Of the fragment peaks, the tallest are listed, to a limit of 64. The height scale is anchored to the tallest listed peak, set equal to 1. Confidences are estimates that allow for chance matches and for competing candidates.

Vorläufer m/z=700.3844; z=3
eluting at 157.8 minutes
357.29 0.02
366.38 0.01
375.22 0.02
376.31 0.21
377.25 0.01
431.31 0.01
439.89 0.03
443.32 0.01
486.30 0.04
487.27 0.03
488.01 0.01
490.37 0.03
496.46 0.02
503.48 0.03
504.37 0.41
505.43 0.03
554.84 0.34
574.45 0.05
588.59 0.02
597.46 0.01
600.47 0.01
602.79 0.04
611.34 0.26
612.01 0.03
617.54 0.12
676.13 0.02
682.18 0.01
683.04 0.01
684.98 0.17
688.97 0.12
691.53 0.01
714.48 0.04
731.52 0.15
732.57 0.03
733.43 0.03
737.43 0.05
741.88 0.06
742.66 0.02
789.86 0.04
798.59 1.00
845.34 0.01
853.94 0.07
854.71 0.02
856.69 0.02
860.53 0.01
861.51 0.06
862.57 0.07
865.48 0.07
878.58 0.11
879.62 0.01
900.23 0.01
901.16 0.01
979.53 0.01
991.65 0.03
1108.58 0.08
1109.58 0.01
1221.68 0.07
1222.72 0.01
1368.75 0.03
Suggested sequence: [TMT6plex]-AAAMYQNELFNLQK[TMT6plex]
Estimated probability: 99%
Mods: a TMT 6/10/11-plex tag on the N-terminus and a TMT 6/10/11-plex tag on K14
Chemical formula: C89[13C]8H153N21[15N]2O26S
Mass error: +1.3 ppm
Explained intensity: 84%
Precursor neutral mass: 2098.131 Da
Specificity: one end was not made by the enzyme
Assigned peaks:
mz,ion
798.59,b12++
504.37,y2
554.84,b8++
611.34,b9++
376.31,y1
684.98,b10++
731.52,y4
617.54,y3
878.58,y5
1108.58,b8
865.48,b6
862.57,b13++
1221.68,b9
861.51,y5-NH3
741.88,b11++
574.45,b4
737.43,b5
486.30,y2-H2O
714.48,y4-NH3
439.89,y5++
490.37,b7++
505.43,y2 isotope
732.57,y4 isotope
991.65,y6
1368.75,b10
979.53,b7
879.62,y5 isotope
377.25,y1 isotope
1109.58,b8 isotope
1222.72,b9 isotope

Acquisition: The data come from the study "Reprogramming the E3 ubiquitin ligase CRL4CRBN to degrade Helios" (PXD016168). The origin of the sample is Homo sapiens. Experimental condition: run type: fraction series; strain: Jurkat; material: cells; health: T-cell acute lymphoblastic leukemia cell line; time: 4 hours; tmt channels: vehicle (DMSO) x3, ALV1 1 µM, ALV2 1 µM; fraction: 8. Enzyme used for proteolysis: trypsin. Measured on Orbitrap Fusion Lumos (CID). Expect fragment mass errors of up to 0.5 m/z.